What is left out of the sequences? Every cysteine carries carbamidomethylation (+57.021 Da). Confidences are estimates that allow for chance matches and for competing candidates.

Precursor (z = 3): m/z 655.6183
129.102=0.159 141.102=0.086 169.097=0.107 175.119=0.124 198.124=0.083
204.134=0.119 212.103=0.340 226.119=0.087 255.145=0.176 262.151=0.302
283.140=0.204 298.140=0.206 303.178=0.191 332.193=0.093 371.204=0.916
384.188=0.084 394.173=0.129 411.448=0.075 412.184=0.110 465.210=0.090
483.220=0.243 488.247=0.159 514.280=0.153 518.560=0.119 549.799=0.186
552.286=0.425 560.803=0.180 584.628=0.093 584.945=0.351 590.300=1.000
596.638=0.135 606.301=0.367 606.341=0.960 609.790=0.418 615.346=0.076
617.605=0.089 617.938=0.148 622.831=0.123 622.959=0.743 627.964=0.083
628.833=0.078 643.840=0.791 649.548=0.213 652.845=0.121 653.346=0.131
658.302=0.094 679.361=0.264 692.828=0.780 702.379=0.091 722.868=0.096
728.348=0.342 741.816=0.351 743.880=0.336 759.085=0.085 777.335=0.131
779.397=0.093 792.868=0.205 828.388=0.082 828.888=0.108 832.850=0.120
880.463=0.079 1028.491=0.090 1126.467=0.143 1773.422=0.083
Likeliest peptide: GGPAEAPS(ph)PRGS(ph)PRPESR
Match confidence: secure
Mods: phosphorylation on S8 and phosphorylation on S12
Monoisotopic mass: 1963.8303 Da
Error: +1.4 ppm
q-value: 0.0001
Protein: Transmembrane protein 245 (Tmem245, B1AZA5)
Location: 5-22
Species: Mus musculus
Observed mass: 1963.833 Da
Residues whose order the peaks leave open: P7-S8, P9-S12, P13-R14, P15-E16
Fragment annotation:
m/z 175.119: y1
m/z 262.151: y2
m/z 488.247: y4
m/z 371.204: y6^2+
m/z 609.790: y10^2+
m/z 741.816: y12^2+
m/z 777.335: y13^2+
m/z 617.605: y16^3+
m/z 212.103: b3
m/z 283.140: b4
m/z 412.184: b5
m/z 483.220: b6
m/z 560.803: y10-H3PO4^2+
m/z 692.828: y12-H3PO4^2+
m/z 728.348: y13-H3PO4^2+
m/z 792.868: y14-H3PO4^2+
m/z 832.850: y14-H2O^2+
m/z 828.388: y15-H3PO4^2+
m/z 394.173: b5-H2O
m/z 465.210: b6-H2O
m/z 1126.467: b12-H3PO4
m/z 255.145: a4
m/z 384.188: a5
m/z 622.959: prec-H3PO4^3+
m/z 141.102: int(PA-CO)
m/z 169.097: int(PA)
m/z 226.119: int(GPA)
m/z 298.140: int(PAE)
m/z 617.938: y16^3+ iso1
m/z 828.888: y15-H3PO4^2+ iso1

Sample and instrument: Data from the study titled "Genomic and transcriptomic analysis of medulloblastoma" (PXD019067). Sample origin: Mus musculus. Experimental condition: material: cerebellar neural progenitor cells (primary culture); extract: phosphopeptides. Protease for the digest: trypsin. Spectra were acquired on LTQ Orbitrap Elite.